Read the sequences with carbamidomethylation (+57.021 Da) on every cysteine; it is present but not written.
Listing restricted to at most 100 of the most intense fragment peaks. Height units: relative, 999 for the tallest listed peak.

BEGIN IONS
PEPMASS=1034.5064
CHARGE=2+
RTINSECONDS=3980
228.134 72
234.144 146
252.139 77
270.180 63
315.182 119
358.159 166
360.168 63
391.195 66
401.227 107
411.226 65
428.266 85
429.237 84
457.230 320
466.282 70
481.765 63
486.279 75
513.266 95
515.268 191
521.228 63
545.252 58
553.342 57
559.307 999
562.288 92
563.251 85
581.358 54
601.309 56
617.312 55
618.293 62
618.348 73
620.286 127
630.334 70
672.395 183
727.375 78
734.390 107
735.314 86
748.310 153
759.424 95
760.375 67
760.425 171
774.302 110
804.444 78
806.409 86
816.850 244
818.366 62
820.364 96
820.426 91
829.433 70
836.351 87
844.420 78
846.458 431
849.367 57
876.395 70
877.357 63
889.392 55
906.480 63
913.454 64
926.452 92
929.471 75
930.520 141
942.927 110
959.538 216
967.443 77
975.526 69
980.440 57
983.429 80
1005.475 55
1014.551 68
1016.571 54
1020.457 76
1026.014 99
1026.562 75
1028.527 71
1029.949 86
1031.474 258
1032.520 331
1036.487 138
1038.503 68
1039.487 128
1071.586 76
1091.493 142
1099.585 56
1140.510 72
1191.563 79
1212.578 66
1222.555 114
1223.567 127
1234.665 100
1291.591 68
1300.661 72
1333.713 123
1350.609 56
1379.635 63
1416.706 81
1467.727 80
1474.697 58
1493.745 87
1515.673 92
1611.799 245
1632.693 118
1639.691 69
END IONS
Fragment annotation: y2 (234.144), y5 (559.307), y6 (672.395), y7 (759.424), y8 (846.458), y9 (959.538), y12 (1333.713), y14 (1611.799), y14++ (806.409), y16++ (913.454), b3 (358.159), b4 (457.230), b5 (620.286), b6 (735.314), b7 (836.351), b10 (1222.555), y8-NH3 (829.433), b7-H2O (818.366), b9-H2O (1091.493), b11-H2O (1291.591), a4 (429.237), precursor-NH3++ (1026.014), b10 isotope (1223.567)
Putative peptide: ELDVYDTCLLSSLPEVSK
Posterior probability: 0.99
Competing matches: none close
Calculated mass: 2067.0082 Da; Intensity explained: 38%; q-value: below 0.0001; Measured neutral mass: 2066.998 Da

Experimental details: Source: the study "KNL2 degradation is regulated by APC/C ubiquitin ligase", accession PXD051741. The sample analysed here came from Arabidopsis thaliana. Digestion protease: trypsin. The peptides were measured on maXis.